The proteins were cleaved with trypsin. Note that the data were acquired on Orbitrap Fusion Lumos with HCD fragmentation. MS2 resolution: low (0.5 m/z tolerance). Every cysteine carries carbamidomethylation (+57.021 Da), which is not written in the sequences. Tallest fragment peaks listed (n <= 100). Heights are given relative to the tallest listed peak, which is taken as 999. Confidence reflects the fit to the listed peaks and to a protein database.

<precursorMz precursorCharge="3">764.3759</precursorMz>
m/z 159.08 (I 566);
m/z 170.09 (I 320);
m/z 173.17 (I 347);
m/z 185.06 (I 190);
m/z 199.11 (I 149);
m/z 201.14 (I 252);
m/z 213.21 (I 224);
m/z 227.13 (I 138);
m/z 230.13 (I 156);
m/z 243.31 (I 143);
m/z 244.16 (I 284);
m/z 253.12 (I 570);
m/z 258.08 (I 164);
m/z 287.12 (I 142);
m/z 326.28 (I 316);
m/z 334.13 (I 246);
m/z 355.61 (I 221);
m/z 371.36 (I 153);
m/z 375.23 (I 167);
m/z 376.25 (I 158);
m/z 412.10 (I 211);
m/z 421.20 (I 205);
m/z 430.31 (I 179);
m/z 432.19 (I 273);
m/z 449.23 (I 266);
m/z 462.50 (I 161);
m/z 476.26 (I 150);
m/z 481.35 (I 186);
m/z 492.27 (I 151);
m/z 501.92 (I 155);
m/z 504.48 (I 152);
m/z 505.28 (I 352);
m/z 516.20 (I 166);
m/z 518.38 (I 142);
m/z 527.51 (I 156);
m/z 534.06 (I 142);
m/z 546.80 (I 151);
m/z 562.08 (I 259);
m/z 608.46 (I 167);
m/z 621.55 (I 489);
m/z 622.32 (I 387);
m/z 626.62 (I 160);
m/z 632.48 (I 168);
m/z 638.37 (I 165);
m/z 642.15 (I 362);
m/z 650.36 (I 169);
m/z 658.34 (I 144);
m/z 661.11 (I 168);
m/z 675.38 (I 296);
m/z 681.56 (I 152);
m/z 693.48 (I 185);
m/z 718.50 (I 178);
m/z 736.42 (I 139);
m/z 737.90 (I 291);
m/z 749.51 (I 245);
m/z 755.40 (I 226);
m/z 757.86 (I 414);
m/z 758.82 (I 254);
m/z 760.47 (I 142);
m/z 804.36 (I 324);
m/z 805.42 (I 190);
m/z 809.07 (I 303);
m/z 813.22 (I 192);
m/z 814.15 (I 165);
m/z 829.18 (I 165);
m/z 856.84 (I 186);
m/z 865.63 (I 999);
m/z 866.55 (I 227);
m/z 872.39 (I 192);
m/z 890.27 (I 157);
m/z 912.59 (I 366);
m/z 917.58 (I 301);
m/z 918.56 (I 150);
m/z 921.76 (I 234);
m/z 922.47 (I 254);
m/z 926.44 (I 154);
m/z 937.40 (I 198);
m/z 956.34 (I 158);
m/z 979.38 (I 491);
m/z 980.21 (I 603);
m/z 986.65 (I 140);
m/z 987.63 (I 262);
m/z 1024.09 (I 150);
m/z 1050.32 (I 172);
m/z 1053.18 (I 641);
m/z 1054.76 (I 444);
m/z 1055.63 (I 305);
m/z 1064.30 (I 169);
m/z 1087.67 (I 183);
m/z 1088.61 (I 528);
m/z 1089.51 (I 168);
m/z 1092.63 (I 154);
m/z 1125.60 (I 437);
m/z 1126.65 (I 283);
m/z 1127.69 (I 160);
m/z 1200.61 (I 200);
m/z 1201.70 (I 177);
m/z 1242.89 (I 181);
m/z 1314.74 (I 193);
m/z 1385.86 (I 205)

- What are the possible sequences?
  #1 WM[Oxidation]DISQEFIAHLEAVVSSGR, 99%

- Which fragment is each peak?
  y5 at 505.28, y5++ at 253.12, y7 at 675.38, y8 at 804.36, y9 at 917.58, y10 at 1054.76, y11 at 1125.60, y13 at 1385.86, y13++ at 693.48, y14++ at 757.86, y16++ at 865.63, y18++ at 979.38, y19++ at 1053.18, b2 at 334.13, b3 at 449.23, b4 at 562.08, b13++ at 809.07, y7-NH3 at 658.34, a3 at 421.20, Imm-W at 159.08, y8 iso1 at 805.42, y9 iso1 at 918.56, y10 iso1 at 1055.63, y11 iso1 at 1126.65

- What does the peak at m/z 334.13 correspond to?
  Peak m/z 334.13 -> b2: the first 2 residues (WM), charge 1+.

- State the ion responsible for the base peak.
  m/z: 865.63 | Ion: y16++ | Description: the last 16 residues (SQEFIAHLEAVVSSGR), charge 2+